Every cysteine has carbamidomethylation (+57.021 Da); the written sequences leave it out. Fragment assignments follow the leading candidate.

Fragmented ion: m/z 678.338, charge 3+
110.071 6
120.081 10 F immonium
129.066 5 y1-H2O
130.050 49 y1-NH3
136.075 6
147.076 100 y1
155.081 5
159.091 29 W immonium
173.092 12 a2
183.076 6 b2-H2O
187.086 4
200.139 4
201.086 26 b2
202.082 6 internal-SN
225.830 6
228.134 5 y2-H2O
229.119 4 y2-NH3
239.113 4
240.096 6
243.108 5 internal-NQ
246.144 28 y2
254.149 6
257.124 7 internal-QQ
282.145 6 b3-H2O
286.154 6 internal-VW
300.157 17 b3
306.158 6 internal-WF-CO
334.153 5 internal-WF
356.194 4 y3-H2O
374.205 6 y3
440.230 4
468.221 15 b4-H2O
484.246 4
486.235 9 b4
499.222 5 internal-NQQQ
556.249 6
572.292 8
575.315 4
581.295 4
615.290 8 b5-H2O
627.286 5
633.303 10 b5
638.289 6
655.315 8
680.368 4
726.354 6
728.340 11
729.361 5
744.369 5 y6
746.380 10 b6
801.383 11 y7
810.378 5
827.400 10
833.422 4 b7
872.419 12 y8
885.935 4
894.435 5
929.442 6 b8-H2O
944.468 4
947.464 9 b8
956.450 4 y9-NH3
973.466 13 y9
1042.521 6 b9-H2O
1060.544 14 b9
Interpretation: EAVWFLSNITAGNQQQVQ [99%]
Mods: none
Elemental formula: C90H137N25O29
Intensity explained: 76%
Backbone bonds with an ion: 14 of 17
Specificity: one end was not made by the enzyme
Stretches of unproven order: E1-A2, N13-Q15

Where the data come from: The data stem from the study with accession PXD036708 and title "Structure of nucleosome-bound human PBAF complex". The sample was obtained from Homo sapiens. Experimental condition: strain: Expi293F; material: purified recombinant PBAF complex bound to acetylated nucleosome; treatment: DSS cross-linking with ADP-BeF3. Proteolysis was carried out with trypsin. The instrument was Q Exactive, and the fragmentation method was HCD.